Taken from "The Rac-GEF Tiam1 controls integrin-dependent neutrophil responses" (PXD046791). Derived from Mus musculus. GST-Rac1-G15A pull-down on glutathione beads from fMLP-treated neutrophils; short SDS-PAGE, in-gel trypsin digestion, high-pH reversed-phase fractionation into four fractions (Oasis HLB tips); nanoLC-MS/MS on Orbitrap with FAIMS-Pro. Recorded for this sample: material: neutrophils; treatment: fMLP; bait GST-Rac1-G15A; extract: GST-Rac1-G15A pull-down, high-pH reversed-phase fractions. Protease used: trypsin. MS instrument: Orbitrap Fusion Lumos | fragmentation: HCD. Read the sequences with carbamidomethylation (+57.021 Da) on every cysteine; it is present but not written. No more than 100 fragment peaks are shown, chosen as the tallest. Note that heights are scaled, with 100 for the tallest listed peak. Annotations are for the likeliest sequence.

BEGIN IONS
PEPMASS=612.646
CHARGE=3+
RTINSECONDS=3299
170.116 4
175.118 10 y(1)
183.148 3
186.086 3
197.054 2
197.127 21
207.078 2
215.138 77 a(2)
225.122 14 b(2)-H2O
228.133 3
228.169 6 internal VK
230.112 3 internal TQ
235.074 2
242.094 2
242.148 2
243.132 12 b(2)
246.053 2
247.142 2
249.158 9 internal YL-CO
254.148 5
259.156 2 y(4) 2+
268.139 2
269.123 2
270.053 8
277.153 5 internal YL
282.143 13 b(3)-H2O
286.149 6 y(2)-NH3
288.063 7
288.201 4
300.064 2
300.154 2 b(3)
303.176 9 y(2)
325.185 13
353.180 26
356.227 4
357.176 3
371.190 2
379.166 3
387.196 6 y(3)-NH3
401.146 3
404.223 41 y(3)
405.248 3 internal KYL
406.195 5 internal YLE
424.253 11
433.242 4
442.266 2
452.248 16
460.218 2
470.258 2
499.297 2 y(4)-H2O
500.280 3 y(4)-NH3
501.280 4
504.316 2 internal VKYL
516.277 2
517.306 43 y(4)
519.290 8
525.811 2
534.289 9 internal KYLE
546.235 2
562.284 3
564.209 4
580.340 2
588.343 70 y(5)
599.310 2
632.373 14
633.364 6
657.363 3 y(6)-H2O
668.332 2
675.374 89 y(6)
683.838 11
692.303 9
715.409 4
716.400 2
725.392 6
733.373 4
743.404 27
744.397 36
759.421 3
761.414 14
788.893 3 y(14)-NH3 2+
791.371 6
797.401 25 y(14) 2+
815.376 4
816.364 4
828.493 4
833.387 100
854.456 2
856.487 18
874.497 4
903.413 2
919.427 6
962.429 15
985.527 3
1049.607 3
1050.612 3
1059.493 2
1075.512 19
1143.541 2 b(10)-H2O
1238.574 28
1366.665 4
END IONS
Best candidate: EIGS(-18.01)VKYLECSALTQR
Conf.: 55%
Alternative assignments: EIGSVKYLE(-18.01)CSALTQR, 30%; another sequence or form, 15%
Protein's organism: Mus musculus